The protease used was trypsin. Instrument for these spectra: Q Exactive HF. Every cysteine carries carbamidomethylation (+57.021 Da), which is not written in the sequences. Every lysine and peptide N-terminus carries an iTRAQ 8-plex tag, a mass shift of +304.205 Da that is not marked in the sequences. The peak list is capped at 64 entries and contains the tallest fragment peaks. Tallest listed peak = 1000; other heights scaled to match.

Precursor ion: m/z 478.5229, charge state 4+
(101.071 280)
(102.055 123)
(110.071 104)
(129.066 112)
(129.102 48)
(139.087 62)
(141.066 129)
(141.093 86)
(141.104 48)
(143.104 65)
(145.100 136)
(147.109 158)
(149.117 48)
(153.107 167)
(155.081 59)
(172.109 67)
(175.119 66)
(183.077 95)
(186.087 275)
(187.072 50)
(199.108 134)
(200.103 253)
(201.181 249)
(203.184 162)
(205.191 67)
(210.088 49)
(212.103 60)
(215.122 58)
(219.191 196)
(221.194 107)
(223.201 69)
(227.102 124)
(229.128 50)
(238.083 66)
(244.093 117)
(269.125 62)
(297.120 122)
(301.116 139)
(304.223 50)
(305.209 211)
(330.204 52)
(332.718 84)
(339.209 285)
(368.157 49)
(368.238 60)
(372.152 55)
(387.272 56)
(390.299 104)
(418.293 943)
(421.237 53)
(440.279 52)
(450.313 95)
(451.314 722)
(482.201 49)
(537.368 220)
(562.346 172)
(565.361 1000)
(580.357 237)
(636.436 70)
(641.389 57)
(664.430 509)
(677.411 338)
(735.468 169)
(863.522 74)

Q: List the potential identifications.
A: LFVAQAGGADPEK (99%)

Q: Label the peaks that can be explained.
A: [(451.314, "y1"), (580.357, "y2"), (677.411, "y3"), (339.209, "y3^2"), (418.293, "b1"), (565.361, "b2"), (664.430, "b3"), (735.468, "b4"), (863.522, "b5"), (562.346, "y2-H2O"), (330.204, "y3-H2O^2"), (390.299, "a1"), (537.368, "a2"), (636.436, "a3"), (129.066, "int. AG"), (172.109, "int. AQ-CO"), (186.087, "int. AGG"), (187.072, "int. AD"), (199.108, "int. PE-CO"), (200.103, "int. AQ"), (227.102, "int. PE"), (244.093, "int. GAD"), (101.071, "Imm-Q"), (102.055, "Imm-E"), (305.209, "whole tag")]

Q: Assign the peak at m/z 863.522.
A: The ion observed at m/z 863.522 is b5. It represents the first 5 residues (LFVAQ), charge 1+.

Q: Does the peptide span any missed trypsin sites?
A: No.

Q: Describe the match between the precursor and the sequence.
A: m/z (calc) = 478.5253; error = -5.1 ppm.